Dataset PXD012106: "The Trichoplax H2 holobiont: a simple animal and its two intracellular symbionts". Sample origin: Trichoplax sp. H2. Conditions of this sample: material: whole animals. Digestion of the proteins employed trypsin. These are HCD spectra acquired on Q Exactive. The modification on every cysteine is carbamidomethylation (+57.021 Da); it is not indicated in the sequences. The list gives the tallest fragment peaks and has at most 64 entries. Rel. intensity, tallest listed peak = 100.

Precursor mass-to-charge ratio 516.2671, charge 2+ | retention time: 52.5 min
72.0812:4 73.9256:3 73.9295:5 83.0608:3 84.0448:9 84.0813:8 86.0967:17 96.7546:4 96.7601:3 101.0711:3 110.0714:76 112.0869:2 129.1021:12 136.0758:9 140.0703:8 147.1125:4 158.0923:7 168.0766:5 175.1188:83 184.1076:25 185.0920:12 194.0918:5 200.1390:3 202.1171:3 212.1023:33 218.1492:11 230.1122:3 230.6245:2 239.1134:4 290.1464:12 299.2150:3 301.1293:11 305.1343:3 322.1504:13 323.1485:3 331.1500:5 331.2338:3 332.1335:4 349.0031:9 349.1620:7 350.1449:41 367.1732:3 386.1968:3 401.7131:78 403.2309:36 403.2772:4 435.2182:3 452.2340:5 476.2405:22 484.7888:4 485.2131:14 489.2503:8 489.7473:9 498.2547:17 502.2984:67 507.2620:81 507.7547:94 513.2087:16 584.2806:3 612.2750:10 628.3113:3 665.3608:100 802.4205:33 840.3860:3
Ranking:
  QTHYVLDR, 99%
Chemical formula: C45H70N14O14; Theoretical neutral mass: 1030.5196 Da; Explained intensity: 78%; Protein: Lipoxygenase domain-containing protein (TRIADDRAFT_63720, B3RR87); Residues: 145-152; Order not shown by the fragments: none
Peak identities: 72.08 [immonium V] | 84.04 [immonium Q-17] | 86.10 [immonium L/I] | 101.07 [a1] | 110.07 [immonium H] | 112.09 [immonium R-17] | 136.08 [immonium Y] | 158.09 [y1-17] | 175.12 [y1] | 202.12 [a2] | 212.10 [b2-18] | 230.11 [b2] | 239.11 [int(TH)] | 290.15 [y2] | 301.13 [int(HY)] | 349.16 [b3-18] | 350.14 [b3-17] | 367.17 [b3] | 401.71 [y6^2+] | 403.23 [y3] | 452.23 [y7^2+] | 502.30 [y4] | 507.26 [precursor-18^2+] | 507.75 [precursor-17^2+] | 513.21 [b4-17] | 612.28 [b5-17] | 665.36 [y5] | 802.42 [y6] | 840.39 [b7-17]